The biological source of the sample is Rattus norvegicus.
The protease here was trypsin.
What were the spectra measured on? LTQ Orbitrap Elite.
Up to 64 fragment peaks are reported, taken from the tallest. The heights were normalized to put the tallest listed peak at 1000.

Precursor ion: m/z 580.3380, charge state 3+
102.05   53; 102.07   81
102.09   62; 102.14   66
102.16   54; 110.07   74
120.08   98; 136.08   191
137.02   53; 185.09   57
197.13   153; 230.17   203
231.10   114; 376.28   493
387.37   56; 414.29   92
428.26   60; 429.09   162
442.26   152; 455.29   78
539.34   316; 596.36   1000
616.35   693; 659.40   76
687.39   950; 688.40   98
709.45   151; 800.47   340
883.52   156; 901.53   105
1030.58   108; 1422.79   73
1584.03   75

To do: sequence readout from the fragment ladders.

The precursor m/z of 580.3380 at charge 3+ translates to a neutral mass of 1737.992 Da.

Take water plus a proton (19.018) as the start and read the y series from the C-terminus:
y1 376.28: +357.26 = K(+229.16)
y2 539.34: +163.06 = Y
y3 596.36: +57.02 = G
y4 709.45: +113.09 = L/I
From the last y ion to the intact peptide (MH+): 1029.55 = a gap that this step does not resolve

b-ion ladder, read starting at the N-terminus, from a single proton (1.007):
b2 414.29: +413.28 = a gap that may be A + L/I, after taking off the terminal +229.16 (this step gives no order)
b4 616.35: +202.06 = a gap that may be A + M, or D + S (this step gives no order)
b5 687.39: +71.04 = A
b6 800.47: +113.08 = L/I
b7 901.53: +101.06 = T
b8 1030.58: +129.05 = E

What the steps support is <gap 413.28><gap 202.06>ALTELGYK[TMT6plex]; they leave the rest open. I and L are not distinguished.

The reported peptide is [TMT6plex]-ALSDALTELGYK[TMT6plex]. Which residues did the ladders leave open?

413.28 = [TMT6plex]-AL (calculated 413.284)
202.06 = SD (calculated 202.059)
The peptide's calculated mass is 1737.992 Da.

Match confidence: secure
What each peak is:
y1 376.28
y2 539.34
y3 596.36
y4 709.45
b2 414.29
b4 616.35
b5 687.39
b6 800.47
b7 901.53
b8 1030.58
b7-18 883.52
a5 659.40
internal TE 231.10
imm E 102.05
imm Y 136.08
cleaved tag 230.17